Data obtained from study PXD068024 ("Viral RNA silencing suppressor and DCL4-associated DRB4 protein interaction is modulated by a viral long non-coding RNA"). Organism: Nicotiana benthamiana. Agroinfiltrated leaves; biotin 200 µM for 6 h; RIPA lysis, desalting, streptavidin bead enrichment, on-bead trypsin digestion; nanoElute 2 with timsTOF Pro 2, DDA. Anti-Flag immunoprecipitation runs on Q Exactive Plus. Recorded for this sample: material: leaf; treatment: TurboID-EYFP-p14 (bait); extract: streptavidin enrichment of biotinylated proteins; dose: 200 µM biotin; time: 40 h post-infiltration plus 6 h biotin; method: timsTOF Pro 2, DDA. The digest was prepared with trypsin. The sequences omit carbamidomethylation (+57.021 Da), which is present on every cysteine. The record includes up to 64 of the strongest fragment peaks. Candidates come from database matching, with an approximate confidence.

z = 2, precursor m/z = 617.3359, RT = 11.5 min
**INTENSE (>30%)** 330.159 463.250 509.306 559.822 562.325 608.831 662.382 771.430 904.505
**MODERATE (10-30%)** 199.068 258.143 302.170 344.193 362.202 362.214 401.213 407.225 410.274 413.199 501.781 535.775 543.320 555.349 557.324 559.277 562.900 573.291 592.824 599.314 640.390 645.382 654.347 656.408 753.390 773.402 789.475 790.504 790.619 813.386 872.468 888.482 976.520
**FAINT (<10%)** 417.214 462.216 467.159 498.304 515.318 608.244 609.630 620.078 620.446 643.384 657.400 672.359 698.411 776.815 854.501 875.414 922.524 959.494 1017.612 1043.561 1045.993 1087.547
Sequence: DTLDKVVTSQK (prob. 99%)
Modifications: none
Calculated monoisotopic mass: 1232.6612 Da
Intensity explained: 53%
Backbone bonds with an ion: 10 of 10
Observed mass: 1232.657 Da
Residues the ladder does not order: none
Peak assignments:
199.07 → b2-18
258.14 → y2-17
302.17 → a3
344.19 → y3-18
362.20 → y3
463.25 → y4
509.31 → y9^2
535.78 → b10-17^2
559.82 → y10^2
562.33 → y5
573.29 → b5
608.83 → prec-17^2
643.38 → y6-18
654.35 → b6-18
672.36 → b6
771.43 → b7
789.48 → y7
872.47 → b8
904.51 → y8
959.49 → b9
1017.61 → y9
1087.55 → b10